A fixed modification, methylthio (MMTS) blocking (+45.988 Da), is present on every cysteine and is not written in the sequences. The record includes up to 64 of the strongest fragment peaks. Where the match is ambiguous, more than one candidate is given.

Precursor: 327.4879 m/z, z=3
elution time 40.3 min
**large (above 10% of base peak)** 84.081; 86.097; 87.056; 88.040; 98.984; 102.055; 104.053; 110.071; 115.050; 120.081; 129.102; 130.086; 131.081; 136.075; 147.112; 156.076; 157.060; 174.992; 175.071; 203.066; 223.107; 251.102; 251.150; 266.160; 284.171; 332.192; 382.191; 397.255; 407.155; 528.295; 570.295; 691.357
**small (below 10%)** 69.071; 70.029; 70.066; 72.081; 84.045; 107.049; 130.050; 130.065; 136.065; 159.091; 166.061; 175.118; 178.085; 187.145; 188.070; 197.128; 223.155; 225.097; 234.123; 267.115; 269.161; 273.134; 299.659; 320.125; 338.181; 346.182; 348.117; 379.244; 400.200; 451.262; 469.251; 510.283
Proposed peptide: SDSYMLHK, probability 99%
Monoisotopic mass: 979.4433 Da
Mass error: -1.5 ppm
Matched intensity: 67%
Backbone bonds with an ion: 6 of 7
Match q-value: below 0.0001
Taxon: Saccharomyces cerevisiae
Residues whose order the peaks leave open: S1-D2
Marked peaks:
  84.08 immonium K-17
  86.10 immonium L/I
  88.04 immonium D
  104.05 immonium M
  110.07 immonium H
  129.10 y1-18
  130.09 y1-17
  136.08 immonium Y
  147.11 y1
  175.07 a2
  203.07 b2
  223.11 int. SY-28
  223.16 int. LH-28
  251.10 int. SY
  251.15 int. LH
  266.16 y2-18
  284.17 y2
  346.18 y5^2
  379.24 y3-18
  382.19 int. MLH
  397.26 y3
  510.28 y4-18
  528.30 y4
  691.36 y5

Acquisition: The sample under study is from Saccharomyces cerevisiae. Recorded for this sample: material: whole cell lysate, affinity pulldown eluate; medium: YPD; time: mid-exponential phase. The protease used was trypsin. Acquisition was done on Q Exactive.